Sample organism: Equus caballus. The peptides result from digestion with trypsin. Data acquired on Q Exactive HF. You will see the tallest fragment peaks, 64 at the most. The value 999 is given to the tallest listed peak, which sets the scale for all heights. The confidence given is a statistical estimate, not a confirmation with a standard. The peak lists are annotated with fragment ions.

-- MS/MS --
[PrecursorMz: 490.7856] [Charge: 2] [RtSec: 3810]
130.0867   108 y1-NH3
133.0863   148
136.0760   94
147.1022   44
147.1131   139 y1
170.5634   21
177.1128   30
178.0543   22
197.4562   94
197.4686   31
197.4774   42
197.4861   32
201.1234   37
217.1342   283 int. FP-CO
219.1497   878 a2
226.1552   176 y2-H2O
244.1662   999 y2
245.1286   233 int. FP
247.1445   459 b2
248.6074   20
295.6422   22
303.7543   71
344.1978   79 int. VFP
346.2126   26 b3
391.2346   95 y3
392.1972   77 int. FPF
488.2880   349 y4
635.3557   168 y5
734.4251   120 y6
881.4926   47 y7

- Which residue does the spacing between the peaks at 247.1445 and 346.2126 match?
  Between the peaks lies a gap of 99.0681, matching valine (V), for which the residue mass is 99.0684.

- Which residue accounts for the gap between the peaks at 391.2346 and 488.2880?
  The distance between the peaks is 97.0534, which fits the residue mass of proline (P), 97.0528.

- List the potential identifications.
  VFVFPFPK
Chance of being right: 0.99
Competing matches: none close

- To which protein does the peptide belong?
  Fetuin B (FETUB, F6RRV1), residues 342 to 349.

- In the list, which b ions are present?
  b2 and b3.

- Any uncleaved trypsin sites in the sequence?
  No missed cleavages.

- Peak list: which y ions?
  y1, y2, y3, y4, y5, y6 and y7.